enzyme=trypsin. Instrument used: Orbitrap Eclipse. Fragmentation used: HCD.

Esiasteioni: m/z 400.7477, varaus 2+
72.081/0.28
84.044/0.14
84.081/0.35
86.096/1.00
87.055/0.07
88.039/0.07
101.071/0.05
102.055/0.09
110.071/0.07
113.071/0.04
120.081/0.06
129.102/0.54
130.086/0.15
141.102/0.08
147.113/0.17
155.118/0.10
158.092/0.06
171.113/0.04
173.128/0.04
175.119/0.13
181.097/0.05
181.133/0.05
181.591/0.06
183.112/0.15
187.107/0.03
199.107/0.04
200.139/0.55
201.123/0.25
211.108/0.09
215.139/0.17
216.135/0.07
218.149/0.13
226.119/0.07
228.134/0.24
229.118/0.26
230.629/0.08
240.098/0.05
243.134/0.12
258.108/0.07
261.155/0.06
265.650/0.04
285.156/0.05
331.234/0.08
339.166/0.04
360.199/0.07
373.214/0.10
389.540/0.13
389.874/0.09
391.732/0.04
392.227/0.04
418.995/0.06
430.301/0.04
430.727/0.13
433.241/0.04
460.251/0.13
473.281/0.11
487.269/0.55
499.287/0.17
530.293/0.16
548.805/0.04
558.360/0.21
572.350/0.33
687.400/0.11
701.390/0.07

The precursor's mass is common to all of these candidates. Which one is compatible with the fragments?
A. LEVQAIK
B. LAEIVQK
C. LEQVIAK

LEQVIAK (C). How many b and y ions does each candidate match? 5 for A, 2 for B and 7 for C.

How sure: 99%
Marked peaks: 72.081 immonium V, 84.044 immonium E-18, 84.081 immonium K-17, 86.096 immonium L/I, 101.071 immonium Q, 102.055 immonium E, 129.102 y1-18, 130.086 y1-17, 147.113 y1, 200.139 y2-18, 201.123 y2-17, 215.139 a2, 218.149 y2, 243.134 b2, 331.234 y3, 430.301 y4, 558.360 y5, 687.400 y6